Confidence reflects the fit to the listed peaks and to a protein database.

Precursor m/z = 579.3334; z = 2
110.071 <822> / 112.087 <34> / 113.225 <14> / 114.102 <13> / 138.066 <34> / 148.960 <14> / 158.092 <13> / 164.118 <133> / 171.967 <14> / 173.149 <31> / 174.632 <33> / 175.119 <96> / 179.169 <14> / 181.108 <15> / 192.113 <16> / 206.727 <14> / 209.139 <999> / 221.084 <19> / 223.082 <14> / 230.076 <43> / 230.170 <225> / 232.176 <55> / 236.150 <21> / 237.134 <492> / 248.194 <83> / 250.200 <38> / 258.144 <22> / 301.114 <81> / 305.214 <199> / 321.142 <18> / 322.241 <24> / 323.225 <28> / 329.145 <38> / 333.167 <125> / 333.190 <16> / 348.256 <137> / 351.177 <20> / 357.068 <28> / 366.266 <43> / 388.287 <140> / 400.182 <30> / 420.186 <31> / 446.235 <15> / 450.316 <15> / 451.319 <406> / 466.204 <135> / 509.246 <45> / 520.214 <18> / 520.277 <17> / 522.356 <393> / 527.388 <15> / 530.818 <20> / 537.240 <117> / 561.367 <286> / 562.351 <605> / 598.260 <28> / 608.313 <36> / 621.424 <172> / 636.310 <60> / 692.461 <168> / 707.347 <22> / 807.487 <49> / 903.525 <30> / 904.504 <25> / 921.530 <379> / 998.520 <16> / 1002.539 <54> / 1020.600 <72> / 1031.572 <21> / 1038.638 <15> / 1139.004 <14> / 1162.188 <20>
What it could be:
1. HVNDAVAK[+304.2071] (near certain, 99%)
Modified residues: a TMTpro tag on K8
Chemical formula: C44[13C]7H85N13[15N]2O15
Calculated mass: 1156.6525 Da
Mass error: -0.2 ppm
Intensity explained: 66%
Bond coverage: 7 of 7
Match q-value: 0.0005
Source protein: Succinate-semialdehyde dehydrogenase, mitochondrial (Aldh5a1, P51650)
Location: 383-390
Precursor neutral mass: 1156.652 Da
Residues the ladder does not order: none
Peak annotations: 110.071 is imm. H, 209.139 is a2, 230.076 is int ND, 237.134 is b2, 301.114 is int NDA, 305.214 is intact tag, 329.145 is int VND, 333.167 is b3-H2O, 351.177 is b3, 400.182 is int VNDA, 451.319 is y1, 466.204 is b4, 509.246 is a5, 520.214 is b5-NH3, 522.356 is y2, 537.240 is b5, 608.313 is a6, 621.424 is y3, 636.310 is b6, 692.461 is y4, 707.347 is b7, 807.487 is y5, 903.525 is y6-H2O, 904.504 is y6-NH3, 921.530 is y6, 1020.600 is y7

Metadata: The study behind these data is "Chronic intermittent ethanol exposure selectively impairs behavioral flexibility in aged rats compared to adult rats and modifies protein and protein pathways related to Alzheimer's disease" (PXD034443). Species sampled: Rattus norvegicus. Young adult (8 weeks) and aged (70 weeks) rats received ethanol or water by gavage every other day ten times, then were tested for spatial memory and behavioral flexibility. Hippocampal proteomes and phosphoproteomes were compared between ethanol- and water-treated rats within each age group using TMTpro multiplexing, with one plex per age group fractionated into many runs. Sample conditions: material: hippocampus; time: aged (70 weeks old at start); extract: phosphopeptide enrichment; tmt mix: ethanol gavage and water gavage rats; fraction: 5. Proteolytic enzyme: trypsin. The experiment used Q Exactive HF as its mass spectrometer.